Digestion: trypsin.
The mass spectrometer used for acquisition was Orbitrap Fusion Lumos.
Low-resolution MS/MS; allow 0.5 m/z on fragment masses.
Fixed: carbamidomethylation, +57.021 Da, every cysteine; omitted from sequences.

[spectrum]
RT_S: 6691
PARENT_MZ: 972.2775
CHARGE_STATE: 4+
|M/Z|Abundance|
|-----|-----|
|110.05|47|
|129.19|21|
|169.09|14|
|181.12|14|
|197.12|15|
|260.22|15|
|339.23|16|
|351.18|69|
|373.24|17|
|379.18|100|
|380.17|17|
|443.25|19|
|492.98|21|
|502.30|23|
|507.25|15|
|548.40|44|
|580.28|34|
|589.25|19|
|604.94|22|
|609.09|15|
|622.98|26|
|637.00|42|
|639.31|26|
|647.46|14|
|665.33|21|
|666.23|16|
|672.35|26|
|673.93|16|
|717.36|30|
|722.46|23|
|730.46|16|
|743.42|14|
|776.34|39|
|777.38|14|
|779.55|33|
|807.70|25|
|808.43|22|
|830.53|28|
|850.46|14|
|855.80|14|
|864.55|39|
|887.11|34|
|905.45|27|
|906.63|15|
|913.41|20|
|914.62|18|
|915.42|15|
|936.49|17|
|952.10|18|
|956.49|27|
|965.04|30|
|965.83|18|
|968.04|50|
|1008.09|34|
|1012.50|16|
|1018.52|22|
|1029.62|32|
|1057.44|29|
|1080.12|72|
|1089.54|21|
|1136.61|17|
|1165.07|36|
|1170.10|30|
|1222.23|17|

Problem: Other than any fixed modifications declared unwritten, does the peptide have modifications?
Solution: Yes, this peptide carries oxidation on M11.

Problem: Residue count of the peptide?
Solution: 36 residues.

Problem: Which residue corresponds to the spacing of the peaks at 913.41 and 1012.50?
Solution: The step is 99.09; valine (V) has residue mass 99.07 and matches it.

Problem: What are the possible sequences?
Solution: GLAHPLKPVVM[Oxidation]LGNNGLTEGVLAEIEQALEHHELIK (confidence 0.99)

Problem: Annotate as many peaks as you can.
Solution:
379.18  b4
1080.12  y19 2+
351.18  a4
968.04  precursor-H2O 4+
110.05  imm H
637.00  b12 2+
776.34  y6
864.55  b17 2+
1165.07  y21 2+
887.11  y15 2+
1008.09  b20 2+
580.28  b11 2+
779.55  b15 2+
1029.62  y18 2+
965.04  y17 2+
1170.10  y32 3+
717.36  b7
1057.44  b21 2+ or y29 3+
830.53  y14 2+
905.45  y7
639.31  y5
502.30  y4
722.46  b14 2+
1018.52  y8
665.33  b13 2+
1089.54  y9
913.41  b9
589.25  b6
936.49  y16 2+
1136.61  y20 2+
1222.23  y22 2+
380.17  b4 iso1
373.24  y3
1012.50  b10
730.46  y12 2+
673.93  y11 2+
906.63  y7 iso1
507.25  b10 2+
260.22  y2
777.38  y6 iso1

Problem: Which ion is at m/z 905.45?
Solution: m/z 905.45 corresponds to y7, i.e. the last 7 residues (EHHELIK), charge 1+.